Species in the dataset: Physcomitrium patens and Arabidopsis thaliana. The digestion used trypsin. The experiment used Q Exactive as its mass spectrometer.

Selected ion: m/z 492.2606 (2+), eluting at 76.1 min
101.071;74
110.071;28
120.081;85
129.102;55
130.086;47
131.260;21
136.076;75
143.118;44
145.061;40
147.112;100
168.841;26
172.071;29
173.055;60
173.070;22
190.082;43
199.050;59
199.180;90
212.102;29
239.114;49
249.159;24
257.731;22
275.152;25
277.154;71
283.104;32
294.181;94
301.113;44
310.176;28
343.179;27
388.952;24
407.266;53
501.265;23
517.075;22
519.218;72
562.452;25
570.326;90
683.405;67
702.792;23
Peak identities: imm. Q 101.071; imm. F 120.081; y1-H2O 129.102; y1-NH3 130.086; imm. Y 136.076; a2 145.061; y1 147.112; b2 173.055; y2-NH3 277.154; b3-H2O 283.104; y2 294.181; b3 301.113; y3 407.266; y4 570.326; y5 683.405
Suggested sequence: DGQLYLFK, probability 99%
Mods: none; Elemental formula: C47H70N10O13; Theoretical neutral mass: 982.5124 Da; Precursor error: -5.8 ppm; Explained intensity: 57%; Protein match: 23 kDa subunit of oxygen evolving system of photosystem II (LOC112284805, A9SG93); Location: 236-243; Taxon: Physcomitrium patens; Measured neutral mass: 982.507 Da